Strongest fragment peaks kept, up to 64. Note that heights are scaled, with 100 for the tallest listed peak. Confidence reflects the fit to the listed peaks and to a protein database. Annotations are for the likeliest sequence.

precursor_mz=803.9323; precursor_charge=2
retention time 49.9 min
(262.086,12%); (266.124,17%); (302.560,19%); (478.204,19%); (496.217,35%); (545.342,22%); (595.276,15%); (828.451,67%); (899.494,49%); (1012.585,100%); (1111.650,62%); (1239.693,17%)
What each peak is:
y5 545.34
y8 828.45
y9 899.49
y10 1012.59
y11 1111.65
y12 1239.69
b4 496.22
b5 595.28
b4-H2O 478.20
HQ internal 266.12
ID: ETHQVLAPADGIVTR (probable, 90%)
PTMs: none | Error: +1.6 ppm | Backbone bonds with an ion: 6 of 14

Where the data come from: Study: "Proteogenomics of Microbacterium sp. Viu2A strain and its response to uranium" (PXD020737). The biological material was derived from Microbacterium sp. The peptides come from proteins digested with trypsin. Recorded on Q Exactive HF.